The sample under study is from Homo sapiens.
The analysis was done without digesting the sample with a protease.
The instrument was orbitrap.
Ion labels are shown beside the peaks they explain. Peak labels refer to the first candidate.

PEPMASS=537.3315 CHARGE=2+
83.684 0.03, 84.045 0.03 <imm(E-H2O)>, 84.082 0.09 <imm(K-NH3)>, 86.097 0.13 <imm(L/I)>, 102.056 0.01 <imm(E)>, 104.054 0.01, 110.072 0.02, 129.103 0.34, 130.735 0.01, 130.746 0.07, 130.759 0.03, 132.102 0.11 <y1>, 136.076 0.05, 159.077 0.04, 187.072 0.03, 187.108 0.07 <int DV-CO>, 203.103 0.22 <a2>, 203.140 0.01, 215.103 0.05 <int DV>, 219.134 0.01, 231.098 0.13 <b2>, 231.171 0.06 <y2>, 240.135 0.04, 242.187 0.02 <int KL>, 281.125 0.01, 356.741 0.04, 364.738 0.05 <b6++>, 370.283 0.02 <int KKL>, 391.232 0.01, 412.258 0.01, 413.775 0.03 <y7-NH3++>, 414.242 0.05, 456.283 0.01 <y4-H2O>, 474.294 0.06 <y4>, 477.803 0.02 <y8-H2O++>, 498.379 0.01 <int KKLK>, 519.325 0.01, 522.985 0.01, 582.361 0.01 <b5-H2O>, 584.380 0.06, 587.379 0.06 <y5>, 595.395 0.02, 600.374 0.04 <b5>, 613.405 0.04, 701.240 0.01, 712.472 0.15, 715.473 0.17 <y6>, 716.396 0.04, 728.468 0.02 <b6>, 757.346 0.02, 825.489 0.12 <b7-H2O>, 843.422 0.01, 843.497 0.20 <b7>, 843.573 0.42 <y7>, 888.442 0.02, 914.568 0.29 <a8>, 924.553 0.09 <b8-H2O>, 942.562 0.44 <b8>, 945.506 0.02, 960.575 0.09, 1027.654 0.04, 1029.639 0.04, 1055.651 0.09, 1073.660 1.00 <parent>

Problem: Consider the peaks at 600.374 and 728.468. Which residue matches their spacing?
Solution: Observed difference: 128.094. Matching residue: lysine (K). Residue mass: 128.095.

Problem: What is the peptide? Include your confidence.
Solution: TEKKLKDVL
Assignment confidence: firm

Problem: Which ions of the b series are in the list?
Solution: b2, b5, b6, b7 and b8.

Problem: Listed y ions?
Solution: y1, y2, y4, y5, y6 and y7.

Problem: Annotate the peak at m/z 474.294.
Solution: Identity of m/z 474.294: y4 - the last 4 residues (KDVL), charge 1+.

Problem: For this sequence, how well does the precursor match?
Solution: The calculated m/z comes out at 537.3319, for an error of -0.7 ppm.